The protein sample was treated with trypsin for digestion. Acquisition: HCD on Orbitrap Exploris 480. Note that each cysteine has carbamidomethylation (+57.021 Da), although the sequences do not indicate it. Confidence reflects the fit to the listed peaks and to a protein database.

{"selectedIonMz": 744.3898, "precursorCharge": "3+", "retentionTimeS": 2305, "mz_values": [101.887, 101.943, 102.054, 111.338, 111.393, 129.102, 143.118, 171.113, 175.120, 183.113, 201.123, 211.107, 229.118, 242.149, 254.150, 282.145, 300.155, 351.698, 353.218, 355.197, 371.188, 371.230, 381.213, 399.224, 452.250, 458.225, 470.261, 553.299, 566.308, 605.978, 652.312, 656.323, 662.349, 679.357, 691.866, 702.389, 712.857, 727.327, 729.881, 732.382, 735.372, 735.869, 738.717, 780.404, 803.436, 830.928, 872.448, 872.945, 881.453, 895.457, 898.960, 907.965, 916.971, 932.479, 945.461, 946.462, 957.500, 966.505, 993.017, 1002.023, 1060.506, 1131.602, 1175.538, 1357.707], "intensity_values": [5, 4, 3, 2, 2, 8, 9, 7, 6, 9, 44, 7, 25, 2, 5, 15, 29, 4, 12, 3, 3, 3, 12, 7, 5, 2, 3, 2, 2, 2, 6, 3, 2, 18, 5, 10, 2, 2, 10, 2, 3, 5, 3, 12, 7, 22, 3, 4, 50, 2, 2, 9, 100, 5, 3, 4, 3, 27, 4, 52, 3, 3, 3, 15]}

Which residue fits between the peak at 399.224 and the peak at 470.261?
The spacing comes out at 71.037. That corresponds to alanine (A), residue mass 71.037.

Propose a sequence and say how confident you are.
EVAVATTTTPEKAETPNSTKR, 99%

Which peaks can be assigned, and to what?
102.05 a1+
143.12 internal VA-CO
171.11 internal VA
175.12 y1+
201.12 a2+
211.11 b2-H2O+
229.12 b2+
242.15 internal AVA
282.15 b3-H2O+
300.16 b3+
351.70 y6++
355.20 internal PEK
371.23 a4+
381.21 b4-H2O+
399.22 b4+
452.25 b5-H2O+
458.23 internal EKAE
470.26 b5+
553.30 b6-H2O+
566.31 y10++
656.32 internal PEKAET
679.36 y12++
702.39 y6+
729.88 y13++
738.72 p-NH3+++
780.40 y14++
803.44 y7+
830.93 y15++
872.45 y16-H2O++
872.95 y16-NH3++
881.45 y16++
907.97 y17-H2O++
916.97 y17++
932.48 y8+
957.50 y18-H2O++
966.51 y18++
993.02 y19-H2O++
1002.02 y19++
1131.60 y10+
1357.71 y12+

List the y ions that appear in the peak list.
y1, y6, y7, y8, y10, y12, y13, y14, y15, y16, y17, y18 and y19.

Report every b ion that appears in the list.
b2, b3, b4 and b5.

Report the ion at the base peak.
The ion y17++ accounts for m/z 916.971: the last 17 residues (ATTTTPEKAETPNSTKR), charge 2+.

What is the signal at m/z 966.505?
The ion y18++ accounts for m/z 966.505: the last 18 residues (VATTTTPEKAETPNSTKR), charge 2+.